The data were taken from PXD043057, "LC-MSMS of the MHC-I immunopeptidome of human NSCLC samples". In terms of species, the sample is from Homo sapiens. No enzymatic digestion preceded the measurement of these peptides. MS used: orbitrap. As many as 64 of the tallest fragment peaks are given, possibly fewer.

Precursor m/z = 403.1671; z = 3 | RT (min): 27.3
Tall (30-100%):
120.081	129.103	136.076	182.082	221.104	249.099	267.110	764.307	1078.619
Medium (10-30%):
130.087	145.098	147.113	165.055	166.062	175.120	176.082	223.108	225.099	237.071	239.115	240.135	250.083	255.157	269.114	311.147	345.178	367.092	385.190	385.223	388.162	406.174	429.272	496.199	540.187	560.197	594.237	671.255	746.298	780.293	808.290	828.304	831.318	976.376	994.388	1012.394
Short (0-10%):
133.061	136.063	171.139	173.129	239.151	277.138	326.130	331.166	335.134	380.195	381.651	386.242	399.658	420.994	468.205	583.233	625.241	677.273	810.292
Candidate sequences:
1) LEHSM[+15.9949]GMHSY 0.98
Modified residues: oxidation on M5
Molecular formula: C50H74N14O17S2
Precursor error: -0.3 ppm
Explained intensity: 22%
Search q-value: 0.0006
Protein's organism: Homo sapiens
Observed mass: 1206.479 Da
Residues whose order the peaks leave open: L1-H3, S4-M5, G6-M7
Peak identities: 136.076 -> Imm-Y | 182.082 -> y1 | 269.114 -> y2 | 380.195 -> b3 | 388.162 -> y3-H2O | 406.174 -> y3 | 594.237 -> y5 | 677.273 -> y6-CH4SO | 764.307 -> y7-CH4SO | 810.292 -> y7-H2O | 828.304 -> y7